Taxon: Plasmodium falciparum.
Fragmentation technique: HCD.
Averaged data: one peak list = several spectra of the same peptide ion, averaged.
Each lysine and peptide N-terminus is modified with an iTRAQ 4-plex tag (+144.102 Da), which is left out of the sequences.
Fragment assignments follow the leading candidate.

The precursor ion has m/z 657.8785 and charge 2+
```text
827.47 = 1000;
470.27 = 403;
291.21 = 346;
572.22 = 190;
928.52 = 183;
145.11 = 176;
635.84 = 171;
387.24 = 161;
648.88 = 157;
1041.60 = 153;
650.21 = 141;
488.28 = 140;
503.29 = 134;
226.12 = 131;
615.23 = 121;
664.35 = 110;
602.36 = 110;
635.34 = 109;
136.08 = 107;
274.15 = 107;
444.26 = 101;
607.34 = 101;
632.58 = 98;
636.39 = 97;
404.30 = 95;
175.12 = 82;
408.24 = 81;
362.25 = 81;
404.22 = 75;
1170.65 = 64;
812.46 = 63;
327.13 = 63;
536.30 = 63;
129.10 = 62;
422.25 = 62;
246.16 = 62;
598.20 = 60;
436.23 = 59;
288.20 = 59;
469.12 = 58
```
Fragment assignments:
| m/z | ion |
|---|---|
| 175.12 | y1 +R |
| 246.16 | y2 +A |
| 404.22 | y4 +SA |
| 503.29 | y5 +V |
| 602.36 | y6 +V |
| 827.47 | y8 +PQ |
| 928.52 | y9 +T |
| 1041.60 | y10 +L |
| 274.15 | b1 +E |
| 387.24 | b2 +L |
| 488.28 | b3 +T |
| 812.46 | b6 +PQV |
| 470.27 | b3-H2O |
| 648.88 | precursor-H2O++ |
| 226.12 | int PQ |
| 145.11 | tag ion |
Candidate sequences:
1. ELTPQVVSAAR (0.99)
Chemical formula: C54[13C]3H99N16[15N]O18 | Bond coverage: 8 of 10 | Stretches of unproven order: P4-Q5, S8-A9